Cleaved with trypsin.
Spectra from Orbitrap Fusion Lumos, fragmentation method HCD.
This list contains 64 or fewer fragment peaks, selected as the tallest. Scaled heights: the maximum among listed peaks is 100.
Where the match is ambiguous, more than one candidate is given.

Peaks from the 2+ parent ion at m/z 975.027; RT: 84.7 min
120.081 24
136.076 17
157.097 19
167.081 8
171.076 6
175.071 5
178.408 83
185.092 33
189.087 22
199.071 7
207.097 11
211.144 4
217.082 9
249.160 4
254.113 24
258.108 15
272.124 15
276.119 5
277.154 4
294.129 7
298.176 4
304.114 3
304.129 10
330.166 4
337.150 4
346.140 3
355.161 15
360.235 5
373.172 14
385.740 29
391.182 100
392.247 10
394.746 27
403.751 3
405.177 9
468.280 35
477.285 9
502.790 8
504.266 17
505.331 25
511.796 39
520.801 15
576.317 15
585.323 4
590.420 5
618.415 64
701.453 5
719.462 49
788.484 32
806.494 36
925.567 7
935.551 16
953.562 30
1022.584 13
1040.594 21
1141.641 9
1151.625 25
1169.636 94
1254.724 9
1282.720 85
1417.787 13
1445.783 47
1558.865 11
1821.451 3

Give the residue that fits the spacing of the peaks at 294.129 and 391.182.
The step is 97.053; proline (P) has residue mass 97.053 and matches it.

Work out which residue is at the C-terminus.
Threonine [T].

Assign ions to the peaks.
y(2) 207.10
y(3) 294.13
y(4) 391.18
y(5) 504.27
b(1) 392.25
b(2) 505.33
b(3) 618.42
b(4) 719.46
b(5) 806.49
b(6) 953.56
b(7) 1040.59
b(8) 1169.64
b(9) 1282.72
b(10) 1445.78
b(11) 1558.87
y(2)-H2O 189.09
y(3)-H2O 276.12
y(4)-H2O 373.17
b(4)-H2O 701.45
b(5)-H2O 788.48
b(6)-H2O 935.55
b(7)-H2O 1022.58
b(8)-H2O 1151.63
a(3) 590.42
a(6) 925.57
a(8) 1141.64
a(9) 1254.72
a(10) 1417.79
int. PS-CO 157.10
int. PS-H2O 167.08
int. SS 175.07
int. PS 185.09
int. SE-H2O 199.07
int. LP 211.14
int. SE 217.08
int. LY-CO 249.16
int. PSS-H2O 254.11
int. PSS 272.12
int. LY 277.15
int. LPS 298.18
int. SEL 330.17
imm F 120.08
imm Y 136.08

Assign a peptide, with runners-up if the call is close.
{"[TMTpro]-SLITSFSELYLPSST": 0.99}

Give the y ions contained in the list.
y2, y3, y4 and y5.

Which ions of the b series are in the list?
b1, b2, b3, b4, b5, b6, b7, b8, b9, b10 and b11.